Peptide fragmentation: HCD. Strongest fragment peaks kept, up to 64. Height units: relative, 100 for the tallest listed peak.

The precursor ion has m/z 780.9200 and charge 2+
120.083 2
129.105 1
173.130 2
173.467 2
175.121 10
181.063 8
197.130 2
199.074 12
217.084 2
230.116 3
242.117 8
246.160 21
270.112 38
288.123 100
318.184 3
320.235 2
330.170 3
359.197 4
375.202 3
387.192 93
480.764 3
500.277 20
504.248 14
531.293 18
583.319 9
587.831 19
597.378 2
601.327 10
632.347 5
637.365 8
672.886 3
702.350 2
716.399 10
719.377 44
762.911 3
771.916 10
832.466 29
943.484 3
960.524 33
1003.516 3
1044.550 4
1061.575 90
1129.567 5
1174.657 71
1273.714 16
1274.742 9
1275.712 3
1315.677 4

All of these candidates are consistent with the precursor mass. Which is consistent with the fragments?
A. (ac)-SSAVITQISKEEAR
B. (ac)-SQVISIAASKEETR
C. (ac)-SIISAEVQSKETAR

A; (ac)-SSAVITQISKEEAR. Matched b and y ions: 23 for A, 2 for B and 4 for C.

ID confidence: 0.99
Identified fragments:
m/z 175.121: y1
m/z 199.074: b2-H2O
m/z 217.084: b2
m/z 230.116: int(TQ)
m/z 246.160: y2
m/z 270.112: b3-H2O
m/z 288.123: b3
m/z 359.197: a4
m/z 375.202: y3
m/z 387.192: b4
m/z 480.764: y8(2+)
m/z 500.277: b5
m/z 504.248: y4
m/z 531.293: y9(2+)
m/z 583.319: b6-H2O
m/z 587.831: y10(2+)
m/z 601.327: b6
m/z 632.347: y5
m/z 637.365: y11(2+)
m/z 672.886: y12(2+)
m/z 702.350: y6-NH3
m/z 716.399: y13(2+)
m/z 719.377: y6
m/z 771.916: precursor-H2O(2+)
m/z 832.466: y7
m/z 943.484: y8-NH3
m/z 960.524: y8
m/z 1044.550: y9-NH3
m/z 1061.575: y9
m/z 1174.657: y10
m/z 1273.714: y11
m/z 1315.677: b12